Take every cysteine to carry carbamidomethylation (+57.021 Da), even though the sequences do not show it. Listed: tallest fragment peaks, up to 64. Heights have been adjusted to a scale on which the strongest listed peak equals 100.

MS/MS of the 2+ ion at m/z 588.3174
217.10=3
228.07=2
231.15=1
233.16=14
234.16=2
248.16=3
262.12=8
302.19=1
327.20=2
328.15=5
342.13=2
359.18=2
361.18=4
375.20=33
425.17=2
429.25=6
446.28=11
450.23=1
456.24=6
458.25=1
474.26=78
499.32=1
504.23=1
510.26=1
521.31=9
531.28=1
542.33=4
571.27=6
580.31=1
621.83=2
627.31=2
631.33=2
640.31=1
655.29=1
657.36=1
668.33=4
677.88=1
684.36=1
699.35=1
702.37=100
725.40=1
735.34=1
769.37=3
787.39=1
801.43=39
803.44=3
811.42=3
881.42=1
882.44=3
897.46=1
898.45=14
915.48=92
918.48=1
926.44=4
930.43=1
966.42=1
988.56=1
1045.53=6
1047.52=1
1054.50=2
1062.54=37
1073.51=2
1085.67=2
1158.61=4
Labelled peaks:
ion	m/z
a2	233.16
y2	248.16
int FN	262.12
int NVI	327.20
int PET	328.15
int FNV	361.18
b3	375.20
y4-18	456.24
y4	474.26
y5-18	571.27
b6-18	684.36
y6	702.37
y7	801.43
y8-18	897.46
y8-17	898.45
y8	915.48
y9-17	1045.53
y9	1062.54
Best hit: IFNVIDPETK
Probability correct: 99%
PTMs: none | Error: -2.7 ppm | Intensity explained: 81% | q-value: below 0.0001 | Order taken from the database: I5-D6, P7-E8, T9-K10

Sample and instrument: Sample species: Flavobacterium johnsoniae. Outer membrane fractions of Flavobacterium johnsoniae wild type and lolA1 or lolB1 deletion strains grown in rich CYE medium were compared by label-free proteomics. The aim was to see which outer membrane proteins and lipoproteins, especially gliding and Type IX secretion components, depend on LolA1 and LolB1. Proteins were digested with trypsin. Acquired on timsTOF Pro.